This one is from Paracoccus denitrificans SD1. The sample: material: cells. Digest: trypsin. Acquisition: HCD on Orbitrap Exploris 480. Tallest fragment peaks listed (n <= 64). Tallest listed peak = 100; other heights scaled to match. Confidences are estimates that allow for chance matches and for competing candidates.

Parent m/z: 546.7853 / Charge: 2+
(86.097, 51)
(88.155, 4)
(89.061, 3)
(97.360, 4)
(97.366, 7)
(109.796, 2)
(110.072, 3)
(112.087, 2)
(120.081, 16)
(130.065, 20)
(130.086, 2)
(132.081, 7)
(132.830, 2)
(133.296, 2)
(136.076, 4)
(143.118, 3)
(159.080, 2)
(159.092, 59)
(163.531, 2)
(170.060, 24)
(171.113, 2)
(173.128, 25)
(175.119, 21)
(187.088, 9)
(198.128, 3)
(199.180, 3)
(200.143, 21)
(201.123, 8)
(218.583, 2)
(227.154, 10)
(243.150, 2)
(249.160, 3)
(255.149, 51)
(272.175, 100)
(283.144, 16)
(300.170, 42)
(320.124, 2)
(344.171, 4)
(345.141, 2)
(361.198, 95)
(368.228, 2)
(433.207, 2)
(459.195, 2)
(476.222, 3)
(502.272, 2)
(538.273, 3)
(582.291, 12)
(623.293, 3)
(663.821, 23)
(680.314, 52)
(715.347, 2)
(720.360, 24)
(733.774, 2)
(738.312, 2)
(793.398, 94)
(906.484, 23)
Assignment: WLIGFDWR
ID confidence: very high, 99%
Runners-up: none found
Mods: none
Chemical formula: C55H73N13O11
Share of listed intensity explained: 65%
Cleavages seen: 7 of 7
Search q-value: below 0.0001
Species: Paracoccus denitrificans
Order not shown by the fragments: none
Peak assignments: 86.10 = Imm-L/I | 112.09 = Imm-R-NH3 | 120.08 = Imm-F | 143.12 = int IG-CO | 159.09 = Imm-W | 171.11 = int IG | 175.12 = y_1 | 272.18 = a_2 | 300.17 = b_2 | 320.12 = int GFD | 344.17 = y_2-NH3 | 361.20 = y_2 | 433.21 = int IGFD | 459.20 = y_3-NH3 | 476.22 = y_3 | 538.27 = precursor-NH3^2 | 623.29 = y_4 | 680.31 = y_5 | 793.40 = y_6 | 906.48 = y_7